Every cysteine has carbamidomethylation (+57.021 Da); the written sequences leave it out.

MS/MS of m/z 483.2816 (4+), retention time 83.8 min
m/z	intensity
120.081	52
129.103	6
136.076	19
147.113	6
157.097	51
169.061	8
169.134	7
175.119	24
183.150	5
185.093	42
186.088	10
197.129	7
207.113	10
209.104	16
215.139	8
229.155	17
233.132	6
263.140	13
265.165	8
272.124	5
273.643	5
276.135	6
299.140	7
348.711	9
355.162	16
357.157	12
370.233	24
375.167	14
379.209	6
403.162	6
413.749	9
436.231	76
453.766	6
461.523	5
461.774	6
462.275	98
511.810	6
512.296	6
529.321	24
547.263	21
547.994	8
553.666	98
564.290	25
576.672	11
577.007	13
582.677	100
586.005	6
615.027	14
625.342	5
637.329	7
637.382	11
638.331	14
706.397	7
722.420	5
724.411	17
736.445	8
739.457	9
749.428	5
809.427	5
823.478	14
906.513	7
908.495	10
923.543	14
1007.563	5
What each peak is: 175.119 y1 +R, 529.321 y4 +PTR, 265.165 y4++, 739.457 y6 +PL, 370.233 y6++, 413.749 y7++ +S, 923.543 y8 +P, 462.275 y8++, 511.810 y9++ +V, 553.666 y15+++, 582.677 y16+++ +S, 615.027 y17+++ +P, 461.523 y17++++, 185.093 b2 +SP, 272.124 b3 +S, 809.427 b8, 908.495 b9 +V, 1007.563 b10 +V, 586.005 b17+++, 512.296 y4-NH3, 906.513 y8-NH3, 453.766 y8-NH3++, 157.097 a2, 169.134 internal VP-CO, 197.129 internal VP, 637.382 internal PLRGNV, 461.774 y17++++ isotope
Peptide: SPSPLRGNVVPSPLPTRR, probability 0.99
Modifications: none
Monoisotopic mass: 1929.0908 Da
Precursor error: +3.3 ppm
Matched intensity: 55%
Cleavages seen: 10 of 17
Protein's organism: Homo sapiens

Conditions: Sample species: Homo sapiens. Conditions of this sample: material: stimulated saliva; extract: LysC and trypsin digest; method: nano-LC C18 reversed phase, Q Exactive HF, top12 DDA HCD. The digesting enzyme was trypsin. Fragmentation used: HCD.